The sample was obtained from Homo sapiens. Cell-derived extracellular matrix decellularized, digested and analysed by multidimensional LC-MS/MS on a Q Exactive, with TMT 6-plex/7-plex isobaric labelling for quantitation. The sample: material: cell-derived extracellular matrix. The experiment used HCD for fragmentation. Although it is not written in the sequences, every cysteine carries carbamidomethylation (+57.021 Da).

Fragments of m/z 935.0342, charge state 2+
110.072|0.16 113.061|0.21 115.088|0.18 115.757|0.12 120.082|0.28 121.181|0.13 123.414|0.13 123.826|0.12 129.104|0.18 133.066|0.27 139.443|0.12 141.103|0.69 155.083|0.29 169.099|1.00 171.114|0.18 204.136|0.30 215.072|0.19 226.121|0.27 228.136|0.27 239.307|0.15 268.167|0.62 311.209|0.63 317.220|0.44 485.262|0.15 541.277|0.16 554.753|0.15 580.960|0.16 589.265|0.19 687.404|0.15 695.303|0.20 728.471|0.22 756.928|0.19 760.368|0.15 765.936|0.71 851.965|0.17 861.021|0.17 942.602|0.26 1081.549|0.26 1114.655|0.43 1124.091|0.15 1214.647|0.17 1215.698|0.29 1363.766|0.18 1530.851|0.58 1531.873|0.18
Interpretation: IGPAPAFTGDTIALNIIKG
Confidence: 0.99
Formula: C86H141N21O25 | Monoisotopic mass: 1868.0407 Da | Precursor error: +7.0 ppm | Cleavages seen: 9 of 18 | Organism: Homo sapiens | Order not shown by the fragments: I1-G2, P5-F7, G9-D10, T11-I12, A13-I16, K18-G19
Annotation:
120.082 imm(F)
171.114 b2
204.136 y2
226.121 internal GPA
268.167 b3
317.220 y3
589.265 internal PAFTGD
728.471 y7
756.928 y15-H2O²⁺
765.936 y15²⁺
942.602 y9
1114.655 y11
1215.698 y12
1530.851 y15